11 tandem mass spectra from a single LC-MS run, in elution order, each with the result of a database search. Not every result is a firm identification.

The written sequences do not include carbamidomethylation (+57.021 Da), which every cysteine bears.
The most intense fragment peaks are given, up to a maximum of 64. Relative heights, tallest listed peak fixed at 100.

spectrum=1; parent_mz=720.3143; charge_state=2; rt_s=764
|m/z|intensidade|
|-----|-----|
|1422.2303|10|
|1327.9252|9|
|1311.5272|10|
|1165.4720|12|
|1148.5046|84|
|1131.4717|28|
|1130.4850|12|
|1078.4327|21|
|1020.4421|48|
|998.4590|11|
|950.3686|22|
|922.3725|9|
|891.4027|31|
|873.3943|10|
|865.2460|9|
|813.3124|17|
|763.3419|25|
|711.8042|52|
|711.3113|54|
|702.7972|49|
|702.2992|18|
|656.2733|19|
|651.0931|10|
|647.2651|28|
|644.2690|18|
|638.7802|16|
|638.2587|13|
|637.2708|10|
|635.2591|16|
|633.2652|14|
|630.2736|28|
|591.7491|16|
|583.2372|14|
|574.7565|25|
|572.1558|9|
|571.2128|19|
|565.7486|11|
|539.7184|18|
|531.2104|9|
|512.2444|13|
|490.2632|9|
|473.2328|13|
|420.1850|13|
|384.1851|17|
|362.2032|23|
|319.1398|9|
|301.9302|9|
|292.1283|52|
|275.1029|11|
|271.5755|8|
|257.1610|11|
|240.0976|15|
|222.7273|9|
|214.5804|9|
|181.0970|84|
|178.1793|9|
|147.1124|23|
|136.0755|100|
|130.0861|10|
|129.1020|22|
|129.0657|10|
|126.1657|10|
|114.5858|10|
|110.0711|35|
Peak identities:
147.11 → y1 +K
362.20 → y3 +SQ
490.26 → y4 +Q
1020.44 → y9
1148.50 → y10 +Q
574.76 → y10(2+)
638.78 → y11(2+) +Q
292.13 → b2 +YQ
420.19 → b3 +Q
571.21 → b4 +E(na)
813.31 → b7 +QGG
950.37 → b8 +H
1078.43 → b9 +Q
539.72 → b9(2+)
1165.47 → b10 +S
583.24 → b10(2+)
647.27 → b11(2+) +Q
129.10 → y1-H2O
130.09 → y1-NH3
257.16 → y2-H2O
473.23 → y4-NH3
1130.49 → y10-H2O
1131.47 → y10-NH3
565.75 → y10-H2O(2+)
630.27 → y11-NH3(2+)
275.10 → b2-NH3
531.21 → b9-NH3(2+)
638.26 → b11-H2O(2+)
922.37 → a8
711.31 → precursor-H2O(2+)
711.80 → precursor-NH3(2+)
110.07 → imm. H
136.08 → imm. Y
Proposed peptide: YQQEQGGHQSQK plus a sodium ion in place of a proton (+21.982 Da), site not determined
How sure: 0.90
Other candidates: none

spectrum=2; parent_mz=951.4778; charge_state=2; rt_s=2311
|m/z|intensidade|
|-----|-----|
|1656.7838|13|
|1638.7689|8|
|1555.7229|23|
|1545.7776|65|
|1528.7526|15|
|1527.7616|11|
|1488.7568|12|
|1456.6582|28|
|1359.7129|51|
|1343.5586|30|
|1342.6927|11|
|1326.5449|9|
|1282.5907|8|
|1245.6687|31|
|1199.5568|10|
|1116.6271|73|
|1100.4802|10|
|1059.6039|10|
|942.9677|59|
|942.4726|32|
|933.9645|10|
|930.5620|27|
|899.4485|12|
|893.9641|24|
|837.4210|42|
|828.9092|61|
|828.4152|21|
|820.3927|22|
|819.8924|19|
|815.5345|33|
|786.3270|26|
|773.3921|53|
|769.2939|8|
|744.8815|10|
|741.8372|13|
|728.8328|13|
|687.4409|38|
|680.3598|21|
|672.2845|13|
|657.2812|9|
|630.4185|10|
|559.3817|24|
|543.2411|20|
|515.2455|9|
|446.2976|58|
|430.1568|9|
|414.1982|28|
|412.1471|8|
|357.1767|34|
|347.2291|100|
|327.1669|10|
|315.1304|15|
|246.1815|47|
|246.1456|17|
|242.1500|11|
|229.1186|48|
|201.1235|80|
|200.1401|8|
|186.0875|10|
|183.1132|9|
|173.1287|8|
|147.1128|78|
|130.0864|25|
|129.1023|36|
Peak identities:
147.11 → y1 +K
246.18 → y2 +V
347.23 → y3 +T
446.30 → y4 +V
559.38 → y5 +I
630.42 → y6 +A
687.44 → y7 +G
815.53 → y8 +K
930.56 → y9 +D
1059.60 → y10 +E
1116.63 → y11 +G
1245.67 → y12 +E
1359.71 → y13 +N
680.36 → y13(2+)
1488.76 → y14 +E
744.88 → y14(2+)
1545.78 → y15 +G
773.39 → y15(2+)
837.42 → y16(2+) +Q
893.96 → y17(2+) +L
229.12 → b2 +N(deam)L
357.18 → b3 +Q
414.20 → b4 +G
543.24 → b5 +E
657.28 → b6 +N
786.33 → b7 +E
672.28 → b13(2+)
1456.66 → b14 +I
728.83 → b14(2+)
1555.72 → b15 +V
1656.78 → b16 +T
129.10 → y1-H2O
130.09 → y1-NH3
1342.69 → y13-NH3
1527.76 → y15-H2O
1528.75 → y15-NH3
828.42 → y16-H2O(2+)
828.91 → y16-NH3(2+)
769.29 → b7-NH3
1326.54 → b13-NH3
1638.77 → b16-H2O
819.89 → b16-H2O(2+)
201.12 → a2
515.25 → a5
942.47 → precursor-H2O(2+)
942.97 → precursor-NH3(2+)
186.09 → internal QG
242.15 → internal LQ
315.13 → internal QGE
430.16 → internal GENE
820.39 → b16-H2O(2+) 13C
Proposed peptide: N(deam)LQGENEGEDKGAIVTVK
How sure: 0.99
Other candidates: none

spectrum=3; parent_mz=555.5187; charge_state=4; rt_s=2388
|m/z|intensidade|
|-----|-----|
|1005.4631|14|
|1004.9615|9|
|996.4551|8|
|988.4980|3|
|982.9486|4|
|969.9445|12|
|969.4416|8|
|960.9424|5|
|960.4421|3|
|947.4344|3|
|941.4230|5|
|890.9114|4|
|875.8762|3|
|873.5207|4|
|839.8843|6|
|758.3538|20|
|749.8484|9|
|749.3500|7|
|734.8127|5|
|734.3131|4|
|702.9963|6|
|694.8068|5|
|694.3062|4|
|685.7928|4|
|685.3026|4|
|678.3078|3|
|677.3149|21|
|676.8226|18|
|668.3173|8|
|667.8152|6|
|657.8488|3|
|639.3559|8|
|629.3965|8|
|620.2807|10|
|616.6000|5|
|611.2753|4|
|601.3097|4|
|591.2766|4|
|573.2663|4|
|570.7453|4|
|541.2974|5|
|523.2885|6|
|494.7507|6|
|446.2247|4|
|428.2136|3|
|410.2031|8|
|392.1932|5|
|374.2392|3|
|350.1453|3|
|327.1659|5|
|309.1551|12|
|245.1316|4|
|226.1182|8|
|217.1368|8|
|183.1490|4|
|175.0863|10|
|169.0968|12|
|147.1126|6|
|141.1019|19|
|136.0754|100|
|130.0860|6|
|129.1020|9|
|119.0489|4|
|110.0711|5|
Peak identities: nothing assigned
Proposed peptide: no peptide assigned

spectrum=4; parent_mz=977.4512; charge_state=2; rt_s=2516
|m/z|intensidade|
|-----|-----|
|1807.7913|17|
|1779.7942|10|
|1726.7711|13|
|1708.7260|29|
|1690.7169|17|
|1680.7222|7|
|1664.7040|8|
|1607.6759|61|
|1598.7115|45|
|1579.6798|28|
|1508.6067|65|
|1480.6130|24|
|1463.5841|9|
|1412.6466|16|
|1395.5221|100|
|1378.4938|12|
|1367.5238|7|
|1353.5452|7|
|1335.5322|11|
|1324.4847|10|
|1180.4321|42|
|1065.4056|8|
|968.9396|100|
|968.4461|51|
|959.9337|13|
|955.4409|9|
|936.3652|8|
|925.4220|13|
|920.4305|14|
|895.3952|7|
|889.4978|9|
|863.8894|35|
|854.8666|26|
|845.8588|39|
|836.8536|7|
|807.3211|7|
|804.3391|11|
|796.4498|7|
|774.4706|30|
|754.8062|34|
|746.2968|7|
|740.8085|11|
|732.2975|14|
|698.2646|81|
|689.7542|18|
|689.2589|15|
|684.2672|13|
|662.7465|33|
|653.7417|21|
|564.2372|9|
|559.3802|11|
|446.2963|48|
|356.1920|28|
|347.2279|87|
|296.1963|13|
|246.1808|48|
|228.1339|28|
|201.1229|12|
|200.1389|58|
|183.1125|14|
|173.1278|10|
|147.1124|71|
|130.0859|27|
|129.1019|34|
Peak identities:
147.11 → y1 +K
246.18 → y2 +V
347.23 → y3 +T
446.30 → y4 +V
559.38 → y5 +I
774.47 → y8 +SGA
889.50 → y9 +D
1412.65 → y13
1598.71 → y15 +GE
1726.77 → y16 +Q
863.89 → y16(2+)
920.43 → y17(2+) +L
228.13 → b2 +NL
356.19 → b3 +Q
807.32 → b7
936.37 → b8 +E
1065.41 → b9 +E
1180.43 → b10 +D
1324.48 → b12 +SG
1395.52 → b13 +A
1508.61 → b14 +I
1607.68 → b15 +V
1708.73 → b16 +T
1807.79 → b17 +V
129.10 → y1-H2O
130.09 → y1-NH3
1378.49 → b13-NH3
1690.72 → b16-H2O
200.14 → a2
1367.52 → a13
1480.61 → a14
1579.68 → a15
1680.72 → a16
1779.79 → a17
968.45 → precursor-H2O(2+)
968.94 → precursor-NH3(2+)
173.13 → internal VT-CO
183.11 → internal VT-H2O
201.12 → internal VT
Proposed peptide: NLQGENEEEDSGAIVTVK + a sodium ion in place of a proton (+21.982 Da) (site open)
How sure: 0.90
Other candidates: none

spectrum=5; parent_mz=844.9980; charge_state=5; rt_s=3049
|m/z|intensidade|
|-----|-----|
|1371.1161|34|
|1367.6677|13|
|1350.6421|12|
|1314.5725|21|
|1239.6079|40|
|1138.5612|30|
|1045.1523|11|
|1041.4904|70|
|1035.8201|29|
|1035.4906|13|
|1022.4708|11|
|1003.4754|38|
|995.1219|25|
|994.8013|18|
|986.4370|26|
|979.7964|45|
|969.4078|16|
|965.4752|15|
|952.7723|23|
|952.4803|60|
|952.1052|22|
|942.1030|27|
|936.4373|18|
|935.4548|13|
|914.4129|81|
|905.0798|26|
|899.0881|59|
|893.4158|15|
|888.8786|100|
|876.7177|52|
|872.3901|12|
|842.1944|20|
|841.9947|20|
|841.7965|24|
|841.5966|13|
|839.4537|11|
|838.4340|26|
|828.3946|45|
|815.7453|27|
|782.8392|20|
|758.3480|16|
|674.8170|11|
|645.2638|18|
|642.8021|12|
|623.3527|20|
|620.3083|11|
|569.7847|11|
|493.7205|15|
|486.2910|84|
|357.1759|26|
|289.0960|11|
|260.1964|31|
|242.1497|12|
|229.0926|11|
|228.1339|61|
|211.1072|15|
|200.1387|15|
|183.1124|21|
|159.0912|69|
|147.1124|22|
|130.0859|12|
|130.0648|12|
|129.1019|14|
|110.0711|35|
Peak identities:
147.11 → y1 +K
260.20 → y2 +L
486.29 → y4 +PE
623.35 → y5 +H
838.43 → y7 +SQ
952.48 → y8 +N
1138.56 → y9 +W
569.78 → y9(2+)
1239.61 → y10 +T
620.31 → y10(2+)
1367.67 → y11 +Q
815.75 → y21(3+)
942.10 → y24(3+) +E(ca)PD
979.80 → y25(3+) +L
1003.48 → y26(3+) +A
1041.49 → y27(3+) +N
228.13 → b2 +LN
357.18 → b3 +E
645.26 → b5 +CQ
758.35 → b6 +L
872.39 → b7 +N
986.44 → b8 +N
1314.57 → b23(2+)
876.72 → b23(3+)
1371.12 → b24(2+) +L
914.41 → b24(3+)
952.11 → b25(3+) +I
994.80 → b26(3+) +Q
129.10 → y1-H2O
130.09 → y1-NH3
935.45 → y8-NH3
1350.64 → y11-NH3
211.11 → b2-NH3
969.41 → b8-NH3
200.14 → a2
841.60 → precursor-NH3(5+)
229.09 → internal NN
242.15 → internal QL
289.10 → internal CQ
110.07 → imm. H
159.09 → imm. W
841.80 → precursor-NH3(5+) 13C
841.99 → precursor-NH3(5+) 13C2
842.19 → precursor-NH3(5+) 13C3
Proposed peptide: LNECQLNNLNALEPDHRVESEGGLIQTWNSQHPELK plus a calcium ion in place of two protons (+37.947 Da), site not determined
How sure: 0.90
Other candidates: none

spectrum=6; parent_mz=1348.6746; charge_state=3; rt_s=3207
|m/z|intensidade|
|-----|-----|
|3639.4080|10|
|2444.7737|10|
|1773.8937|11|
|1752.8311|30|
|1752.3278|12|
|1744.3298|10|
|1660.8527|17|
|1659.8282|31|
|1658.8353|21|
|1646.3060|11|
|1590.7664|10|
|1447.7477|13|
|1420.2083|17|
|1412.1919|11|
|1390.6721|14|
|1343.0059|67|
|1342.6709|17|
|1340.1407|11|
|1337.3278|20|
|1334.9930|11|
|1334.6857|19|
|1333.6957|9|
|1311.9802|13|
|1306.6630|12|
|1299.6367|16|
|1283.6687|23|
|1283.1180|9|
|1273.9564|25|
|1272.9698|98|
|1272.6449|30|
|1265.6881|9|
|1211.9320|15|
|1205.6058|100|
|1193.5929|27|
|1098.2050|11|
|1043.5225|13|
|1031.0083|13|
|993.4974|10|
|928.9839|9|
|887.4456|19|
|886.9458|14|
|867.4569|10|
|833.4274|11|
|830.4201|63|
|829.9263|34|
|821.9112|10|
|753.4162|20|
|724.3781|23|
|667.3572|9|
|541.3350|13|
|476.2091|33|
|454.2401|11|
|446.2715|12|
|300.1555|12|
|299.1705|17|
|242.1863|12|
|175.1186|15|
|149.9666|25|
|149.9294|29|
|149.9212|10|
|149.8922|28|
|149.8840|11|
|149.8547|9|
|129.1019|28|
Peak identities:
175.12 → y1 +R
446.27 → y4 +ALS
833.43 → y8
1205.61 → y11 +PFQ
1333.70 → y12 +K
667.36 → y12(2+)
1447.75 → y13 +N
724.38 → y13(2+)
1658.84 → y15 +PN
829.93 → y15(2+)
886.95 → y16(2+) +N
1646.31 → y29(2+)
1752.33 → y31(2+) +PD
300.16 → b3 +LN(deam)A
541.34 → b5 +LK
753.42 → b7 +PD
867.46 → b8 +N
1265.69 → b11 +RIE
1043.52 → b19(2+)
1193.59 → b21(2+) +WN
1420.21 → b25(2+)
1342.67 → precursor-H2O(3+)
1343.01 → precursor-NH3(3+)
299.17 → internal AGVA
454.24 → internal PNNK
887.45 → y16(2+) 13C
1659.83 → y15 13C
1752.83 → y31(2+) 13C
Proposed peptide: LN(deam)ALKPDNRIESEGGFIETWNPNNKPFQCAGVALSR
How sure: 0.85
Other candidates: none

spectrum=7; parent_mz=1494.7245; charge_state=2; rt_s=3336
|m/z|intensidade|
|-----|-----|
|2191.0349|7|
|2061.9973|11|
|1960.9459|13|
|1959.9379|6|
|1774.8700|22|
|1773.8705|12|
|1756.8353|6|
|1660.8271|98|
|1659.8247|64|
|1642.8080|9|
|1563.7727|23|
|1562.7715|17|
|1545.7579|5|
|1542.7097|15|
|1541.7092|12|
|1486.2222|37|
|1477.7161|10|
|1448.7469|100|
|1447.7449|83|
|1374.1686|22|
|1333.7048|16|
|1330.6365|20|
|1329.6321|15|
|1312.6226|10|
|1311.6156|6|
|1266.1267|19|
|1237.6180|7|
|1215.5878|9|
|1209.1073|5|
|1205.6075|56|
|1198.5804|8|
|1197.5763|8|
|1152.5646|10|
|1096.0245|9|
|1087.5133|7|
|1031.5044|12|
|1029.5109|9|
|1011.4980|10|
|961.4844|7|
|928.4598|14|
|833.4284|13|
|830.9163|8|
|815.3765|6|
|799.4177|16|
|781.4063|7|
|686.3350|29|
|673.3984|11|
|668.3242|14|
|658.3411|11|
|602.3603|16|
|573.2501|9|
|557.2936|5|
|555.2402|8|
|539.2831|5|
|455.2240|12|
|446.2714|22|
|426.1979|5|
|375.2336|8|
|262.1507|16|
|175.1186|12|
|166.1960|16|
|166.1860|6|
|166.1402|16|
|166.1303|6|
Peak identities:
175.12 → y1 +R
262.15 → y2 +S
375.23 → y3 +L
446.27 → y4 +A
602.36 → y6 +GV
673.40 → y7 +A
833.43 → y8 +C
961.48 → y9 +Q
1205.61 → y11 +PF
1333.70 → y12 +K
1447.74 → y13 +N
1562.77 → y14 +N(deam)
1659.82 → y15 +P
1773.87 → y16 +N
1959.94 → y17 +W
573.25 → b6
686.34 → b7 +L
799.42 → b8 +I
928.46 → b9 +E
1029.51 → b10 +T
1215.59 → b11 +W
1329.63 → b12 +N
1541.71 → b14 +PN(deam)
1545.76 → y14-NH3
1642.81 → y15-NH3
1756.84 → y16-NH3
555.24 → b6-H2O
668.32 → b7-H2O
781.41 → b8-H2O
1011.50 → b10-H2O
1197.58 → b11-H2O
1311.62 → b12-H2O
658.34 → a7
1486.22 → precursor-NH3(2+)
455.22 → internal PN(deam)NK
1198.58 → b11-H2O 13C
1312.62 → b12-H2O 13C
1330.64 → b12 13C
1448.75 → y13 13C
1542.71 → b14 13C
1563.77 → y14 13C
1660.83 → y15 13C
1774.87 → y16 13C
1960.95 → y17 13C
Proposed peptide: IESEGGLIETWNPN(deam)NKPFQCAGVALSR
How sure: 0.95
Other candidates: none

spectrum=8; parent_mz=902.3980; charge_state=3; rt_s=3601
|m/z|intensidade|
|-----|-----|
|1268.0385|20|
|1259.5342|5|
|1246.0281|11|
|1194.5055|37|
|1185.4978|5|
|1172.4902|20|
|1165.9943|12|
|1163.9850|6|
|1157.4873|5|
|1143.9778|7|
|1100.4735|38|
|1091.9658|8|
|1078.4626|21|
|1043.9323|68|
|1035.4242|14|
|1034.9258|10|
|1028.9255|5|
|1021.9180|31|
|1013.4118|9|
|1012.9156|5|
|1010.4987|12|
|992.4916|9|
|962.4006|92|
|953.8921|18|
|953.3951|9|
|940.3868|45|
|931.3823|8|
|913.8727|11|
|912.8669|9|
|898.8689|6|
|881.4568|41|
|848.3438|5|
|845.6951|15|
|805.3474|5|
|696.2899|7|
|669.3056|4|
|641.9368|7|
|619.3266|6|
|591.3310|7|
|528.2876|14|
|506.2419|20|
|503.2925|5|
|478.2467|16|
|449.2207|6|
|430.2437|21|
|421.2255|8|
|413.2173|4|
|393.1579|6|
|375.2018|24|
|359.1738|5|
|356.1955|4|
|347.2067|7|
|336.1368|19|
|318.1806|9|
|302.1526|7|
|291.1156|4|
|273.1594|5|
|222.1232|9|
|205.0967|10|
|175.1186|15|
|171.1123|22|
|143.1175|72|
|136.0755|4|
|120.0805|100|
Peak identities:
175.12 → y1 +R
528.29 → y4 +PQQ
881.46 → y7 +PQQ
1010.50 → y8 +E
805.35 → y13(2+)
913.87 → y15(2+) +GC
962.40 → y16(2+) +P
1043.93 → y17(2+) +Y
1100.47 → y18(2+) +I
1165.99 → y19(2+) +M
1194.51 → y20(2+) +G
1268.04 → y21(2+) +F
845.70 → y21(3+)
171.11 → b2 +GI
318.18 → b3 +F
375.20 → b4 +G
506.24 → b5 +M
619.33 → b6 +I
992.49 → y8-H2O
953.40 → y16-H2O(2+)
953.89 → y16-NH3(2+)
1034.93 → y17-H2O(2+)
1035.42 → y17-NH3(2+)
1091.97 → y18-NH3(2+)
1157.49 → y19-NH3(2+)
1185.50 → y20-H2O(2+)
1259.53 → y21-NH3(2+)
143.12 → a2
347.21 → a4
478.25 → a5
591.33 → a6
205.10 → internal FG
302.15 → internal GMI
336.14 → internal FGM
449.22 → internal IFGM
120.08 → imm. F
136.08 → imm. Y
Proposed peptide: GIFGMIYPGCPSTFEEPQQPQQR + a calcium ion in place of two protons (+37.947 Da) (site open)
How sure: 0.90
Other candidates: none

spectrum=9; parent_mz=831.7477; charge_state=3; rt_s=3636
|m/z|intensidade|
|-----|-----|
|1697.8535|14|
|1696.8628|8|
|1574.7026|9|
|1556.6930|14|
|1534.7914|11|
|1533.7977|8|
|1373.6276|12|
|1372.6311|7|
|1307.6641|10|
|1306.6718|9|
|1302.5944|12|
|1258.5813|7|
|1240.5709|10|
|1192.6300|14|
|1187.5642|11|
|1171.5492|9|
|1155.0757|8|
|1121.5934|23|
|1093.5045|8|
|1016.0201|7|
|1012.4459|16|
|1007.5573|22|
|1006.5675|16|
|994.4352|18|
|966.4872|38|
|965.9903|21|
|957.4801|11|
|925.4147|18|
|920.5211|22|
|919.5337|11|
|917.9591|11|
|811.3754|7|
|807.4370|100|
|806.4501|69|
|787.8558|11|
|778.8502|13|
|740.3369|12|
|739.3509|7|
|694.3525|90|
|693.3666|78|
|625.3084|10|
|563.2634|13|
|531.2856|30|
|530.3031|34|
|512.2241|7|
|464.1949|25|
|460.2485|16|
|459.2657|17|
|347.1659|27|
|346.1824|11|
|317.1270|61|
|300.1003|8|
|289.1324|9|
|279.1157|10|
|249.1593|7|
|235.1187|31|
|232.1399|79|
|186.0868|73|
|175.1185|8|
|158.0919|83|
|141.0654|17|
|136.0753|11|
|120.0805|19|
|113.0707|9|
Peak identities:
175.12 → y1 +R
232.14 → y2 +G
346.18 → y3 +N
459.27 → y4 +L
530.30 → y5 +A
693.37 → y6 +Y
806.45 → y7 +I
919.53 → y8 +I
1006.57 → y9 +S
1121.59 → y10 +N(deam)
1192.63 → y11 +A
1306.67 → y12 +N
1533.80 → y14 +NL
1696.86 → y15 +Y
965.99 → y17(2+) +PH
186.09 → b2 +NA
317.13 → b3 +M
464.19 → b4 +F
563.26 → b5 +V
1187.56 → b10
1372.63 → b12 +NA
1574.70 → b14 +N(deam)S
787.86 → b14(2+)
957.48 → y17-NH3(2+)
300.10 → b3-NH3
1556.69 → b14-H2O
778.85 → b14-H2O(2+)
158.09 → a2
289.13 → a3
235.12 → internal PH
279.12 → internal MF
512.22 → internal PHYN
625.31 → internal PHYNL
739.35 → internal PHYNLN
120.08 → imm. F
136.08 → imm. Y
966.49 → y17(2+) 13C
1307.66 → y12 13C
1373.63 → b12 13C
1534.79 → y14 13C
1697.85 → y15 13C
Proposed peptide: NAMFVPHYNLNAN(deam)SIIYALNGR
How sure: 0.70
Other candidates: NAMFVPHYNLNANSIIYALN(deam)GR [0.20]
The fragments leave the site open.

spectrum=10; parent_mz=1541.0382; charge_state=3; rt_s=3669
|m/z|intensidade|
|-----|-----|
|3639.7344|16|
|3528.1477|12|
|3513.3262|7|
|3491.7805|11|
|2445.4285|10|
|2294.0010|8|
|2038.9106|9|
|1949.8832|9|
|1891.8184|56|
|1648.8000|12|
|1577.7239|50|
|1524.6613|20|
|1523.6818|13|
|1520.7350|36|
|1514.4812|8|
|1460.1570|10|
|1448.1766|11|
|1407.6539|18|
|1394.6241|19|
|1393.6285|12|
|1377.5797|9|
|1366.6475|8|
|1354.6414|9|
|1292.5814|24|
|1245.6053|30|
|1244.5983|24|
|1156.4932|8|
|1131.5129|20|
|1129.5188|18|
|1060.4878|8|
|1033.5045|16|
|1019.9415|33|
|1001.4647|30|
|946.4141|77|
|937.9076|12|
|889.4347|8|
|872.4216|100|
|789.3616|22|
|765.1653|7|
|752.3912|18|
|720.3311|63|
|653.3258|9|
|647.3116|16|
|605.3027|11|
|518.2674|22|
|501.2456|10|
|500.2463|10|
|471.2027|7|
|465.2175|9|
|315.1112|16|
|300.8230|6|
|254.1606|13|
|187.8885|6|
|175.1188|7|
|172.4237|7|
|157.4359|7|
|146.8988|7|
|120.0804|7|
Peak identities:
175.12 → y1 +R
518.27 → y4 +SQQ
647.31 → y5 +E
872.42 → y7 +PQ
1001.46 → y8 +E
1129.52 → y9 +Q
1292.58 → y10 +Y
1393.63 → y11 +T
1577.72 → y13 +PS
789.36 → y13(2+)
1891.82 → y16 +PGC
946.41 → y16(2+)
2038.91 → y17 +F
1019.94 → y17(2+)
1394.62 → y24(2+)
254.16 → b2 +RP
605.30 → b5 +SYT
720.33 → b6 +N(deam)
1131.51 → b10
1244.60 → b11 +I
1407.65 → b12 +Y
1520.74 → b13 +I
1648.80 → b14 +Q
937.91 → y16-NH3(2+)
315.11 → internal PGC
465.22 → internal IFGM(ox)
120.08 → imm. F
1245.61 → b11 13C
Proposed peptide: RPSYTN(deam)GPQEIYIQQGN(deam)GIFGM(ox)IFPGCPSTYQEPQESQQR
How sure: 0.85
Other candidates: RPSYTN(deam)GPQEIYIQQ(deam)GNGIFGM(ox)IFPGCPSTYQEPQESQQR [0.10]
The fragments leave the site open.

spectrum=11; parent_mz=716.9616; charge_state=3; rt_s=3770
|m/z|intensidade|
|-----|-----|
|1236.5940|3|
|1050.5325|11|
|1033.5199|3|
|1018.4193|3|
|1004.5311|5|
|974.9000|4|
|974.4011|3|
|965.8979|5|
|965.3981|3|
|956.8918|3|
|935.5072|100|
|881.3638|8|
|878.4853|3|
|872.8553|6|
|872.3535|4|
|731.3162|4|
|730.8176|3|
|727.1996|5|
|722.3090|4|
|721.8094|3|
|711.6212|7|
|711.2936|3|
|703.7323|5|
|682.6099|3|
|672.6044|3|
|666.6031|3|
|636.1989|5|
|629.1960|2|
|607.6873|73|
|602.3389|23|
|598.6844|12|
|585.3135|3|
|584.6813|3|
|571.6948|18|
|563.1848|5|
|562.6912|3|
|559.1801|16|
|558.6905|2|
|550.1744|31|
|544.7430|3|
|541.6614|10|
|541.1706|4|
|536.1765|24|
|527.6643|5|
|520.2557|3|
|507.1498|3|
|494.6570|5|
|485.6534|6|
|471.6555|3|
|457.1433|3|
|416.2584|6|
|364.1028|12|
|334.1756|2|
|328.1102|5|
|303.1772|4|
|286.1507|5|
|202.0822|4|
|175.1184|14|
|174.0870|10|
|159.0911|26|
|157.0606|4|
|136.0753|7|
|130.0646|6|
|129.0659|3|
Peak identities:
175.12 → y1 +R
303.18 → y2 +Q
416.26 → y3 +I
602.34 → y4 +W
878.49 → y6 +YI
935.51 → y7 +G
1050.53 → y8 +D
1236.59 → y10 +GE
881.36 → y14(2+)
974.40 → y15(2+) +W
202.08 → b2 +NS
727.20 → b6
286.15 → y2-NH3
585.31 → y4-NH3
1033.52 → y8-NH3
872.35 → y14-H2O(2+)
872.86 → y14-NH3(2+)
965.40 → y15-H2O(2+)
965.90 → y15-NH3(2+)
174.09 → a2
711.29 → precursor-NH3(3+)
334.18 → internal GYI
520.26 → internal GYIW
136.08 → imm. Y
159.09 → imm. W
974.90 → y15(2+) 13C
Proposed peptide: NSWGEDWGEDGYIWIQR, carrying a calcium ion in place of two protons (+37.947 Da) at an undetermined site
How sure: 0.90
Other candidates: none

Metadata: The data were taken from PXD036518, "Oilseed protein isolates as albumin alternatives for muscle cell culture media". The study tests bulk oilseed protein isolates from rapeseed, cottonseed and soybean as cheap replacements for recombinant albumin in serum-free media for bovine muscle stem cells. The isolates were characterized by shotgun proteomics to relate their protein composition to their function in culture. Recorded for this sample: organism: Glycine max; material: soybean protein isolate; extract: alkaline extraction, acid precipitation, soluble at pH 7.2, ultrafiltration 3 kDa. Proteolysis was carried out with trypsin. Instrument: Orbitrap Exploris 480; fragmentation: HCD.